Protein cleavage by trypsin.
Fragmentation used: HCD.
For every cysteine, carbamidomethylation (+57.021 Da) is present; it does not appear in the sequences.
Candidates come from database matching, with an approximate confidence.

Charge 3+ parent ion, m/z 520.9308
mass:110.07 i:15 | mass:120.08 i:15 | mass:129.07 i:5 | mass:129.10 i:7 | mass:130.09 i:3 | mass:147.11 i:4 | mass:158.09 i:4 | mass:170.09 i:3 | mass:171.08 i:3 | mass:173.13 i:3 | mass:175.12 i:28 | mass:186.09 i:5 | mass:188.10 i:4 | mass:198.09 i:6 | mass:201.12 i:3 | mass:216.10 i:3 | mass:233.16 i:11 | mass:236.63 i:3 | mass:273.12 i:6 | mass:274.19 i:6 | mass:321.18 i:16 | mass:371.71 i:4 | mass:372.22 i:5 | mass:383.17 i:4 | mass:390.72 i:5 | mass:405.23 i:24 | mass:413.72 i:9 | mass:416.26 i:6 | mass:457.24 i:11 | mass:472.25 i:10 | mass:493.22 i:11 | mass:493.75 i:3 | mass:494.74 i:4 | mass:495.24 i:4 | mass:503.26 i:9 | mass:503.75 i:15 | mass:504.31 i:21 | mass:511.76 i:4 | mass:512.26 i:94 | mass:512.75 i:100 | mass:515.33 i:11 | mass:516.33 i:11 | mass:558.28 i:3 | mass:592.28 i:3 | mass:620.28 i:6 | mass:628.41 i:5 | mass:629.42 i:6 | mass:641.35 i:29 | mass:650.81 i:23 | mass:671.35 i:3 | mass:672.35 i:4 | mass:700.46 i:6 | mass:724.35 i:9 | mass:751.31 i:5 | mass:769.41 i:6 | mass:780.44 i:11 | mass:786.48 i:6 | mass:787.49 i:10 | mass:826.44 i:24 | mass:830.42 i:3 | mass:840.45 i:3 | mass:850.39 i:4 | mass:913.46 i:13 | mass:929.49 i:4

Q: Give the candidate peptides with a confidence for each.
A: LFGQETPEQREAR - 0.99

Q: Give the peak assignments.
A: 120.08 [immonium F] | 158.09 [y(1)-NH3] | 175.12 [y(1)] | 188.10 [y(3)++] | 233.16 [a(2)] | 321.18 [y(5)-H2O++] | 493.75 [y(8)++] | 558.28 [y(9)++] | 641.35 [y(5)-H2O] | 650.81 [y(11)++] | 724.35 [y(12)++]

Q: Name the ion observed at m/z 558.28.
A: The peak at m/z 558.28 is assigned to y(9)++, which represents the last 9 residues (ETPEQREAR), charge 2+.

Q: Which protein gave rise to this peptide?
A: Sorting nexin-4 (SNX4, O95219, Homo sapiens), residues 362 to 374 (other genes whose proteins hold it: 2).